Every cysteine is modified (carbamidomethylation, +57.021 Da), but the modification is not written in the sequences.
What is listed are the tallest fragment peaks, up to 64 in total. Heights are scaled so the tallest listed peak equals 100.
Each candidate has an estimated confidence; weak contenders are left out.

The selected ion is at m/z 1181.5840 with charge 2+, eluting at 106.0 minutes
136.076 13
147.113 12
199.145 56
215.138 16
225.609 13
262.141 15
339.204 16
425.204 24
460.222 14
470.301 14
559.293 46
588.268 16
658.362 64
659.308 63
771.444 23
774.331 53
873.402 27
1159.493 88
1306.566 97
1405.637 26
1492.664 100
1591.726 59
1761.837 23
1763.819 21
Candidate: VVITGMGLVSVFGNDVDAYYDK
Estimated probability: 0.99
Elemental formula: C107H164N24O34S
Precursor error: -1.2 ppm
Intensity explained: 88%
Cleavages seen: 16 of 21
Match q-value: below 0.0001
Neutral mass: 2361.153 Da
Order not fixed by the main ion series: I3-G5, G13-D15
Annotation:
* 136.076 = immonium Y
* 147.113 = y1
* 199.145 = b2
* 215.138 = int(IT)
* 262.141 = y2
* 425.204 = y3
* 470.301 = b5
* 588.268 = y4
* 658.362 = b7
* 659.308 = y5
* 771.444 = b8
* 774.331 = y6
* 873.402 = y7
* 1159.493 = y10
* 1306.566 = y11
* 1405.637 = y12
* 1492.664 = y13
* 1591.726 = y14
* 1761.837 = y16

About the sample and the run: Sampled organism(s): Solanum lycopersicum. The sample: strain: Micro-Tom; material: stamens from 10 mm floral buds. The peptides come from proteins digested with trypsin. Spectra from Q Exactive.